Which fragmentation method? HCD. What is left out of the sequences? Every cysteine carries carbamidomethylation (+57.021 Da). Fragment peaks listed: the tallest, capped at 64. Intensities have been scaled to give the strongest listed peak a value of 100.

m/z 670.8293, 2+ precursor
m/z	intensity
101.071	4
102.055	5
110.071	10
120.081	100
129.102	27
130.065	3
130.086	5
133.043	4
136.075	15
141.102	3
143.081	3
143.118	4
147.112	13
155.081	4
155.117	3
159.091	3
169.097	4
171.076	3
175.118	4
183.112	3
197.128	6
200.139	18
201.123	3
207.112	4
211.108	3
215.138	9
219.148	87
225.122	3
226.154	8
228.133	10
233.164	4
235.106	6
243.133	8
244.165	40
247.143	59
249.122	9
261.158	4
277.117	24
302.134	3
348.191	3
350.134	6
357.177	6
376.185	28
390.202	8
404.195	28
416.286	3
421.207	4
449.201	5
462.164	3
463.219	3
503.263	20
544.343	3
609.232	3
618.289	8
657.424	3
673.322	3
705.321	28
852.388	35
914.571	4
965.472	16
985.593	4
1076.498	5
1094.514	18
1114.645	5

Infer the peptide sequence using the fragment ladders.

Since the precursor at m/z 670.8293 has charge 2+, its neutral mass is 1339.644 Da.

y series, read from the C-terminus, starting from water plus a proton (19.018):
y1 147.112: +128.094 = K
y2 244.165: +97.053 = P
y3 404.195: +160.030 = C(+57.02)
y4 503.263: +99.068 = V
y5 618.289: +115.026 = D
y6 705.321: +87.032 = S
y7 852.388: +147.067 = F
y8 965.472: +113.084 = L/I
y9 1094.514: +129.042 = E
Final y -> MH+: 246.14 = a gap that fits F + V (order open)

b fragments, read from the N-terminus, starting with one proton (1.007):
b2 247.143: +246.136 = a gap that fits F + V (order open)
b3 376.185: +129.042 = E

Reading, N- to C-terminus: [246.136 Da]ELFSDVCPK (unresolved stretches are given as masses). I and L are not distinguished.

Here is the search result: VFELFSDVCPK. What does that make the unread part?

VF weighs 246.137, for the gap of 246.136.
Whole peptide: calculated 1339.648 Da, measured 1339.644.

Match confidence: 99%
Peak identities: imm F = 120.08, a2 = 219.15, b2 = 247.14, y2 = 244.17, y7 = 852.39, y3 = 404.20, y6 = 705.32, b3 = 376.19, y1-H2O = 129.10, internal FE = 277.12, y4 = 503.26, y9 = 1094.51, y8 = 965.47, y1 = 147.11, internal EL-CO = 215.14, internal FE-CO = 249.12, internal FEL = 390.20, y5 = 618.29, y2-H2O = 226.15, internal EL = 243.13, internal FSD = 350.13, internal FS = 235.11, imm E = 102.06, y1-NH3 = 130.09, y9-H2O = 1076.50, internal FSDV = 449.20, internal FS-CO = 207.11, imm C(cam) = 133.04, internal LF = 261.16, internal LF-CO = 233.16, a3 = 348.19, internal SDV = 302.13, internal EL-H2O = 225.12, internal SDVC = 462.16, internal LFSD = 463.22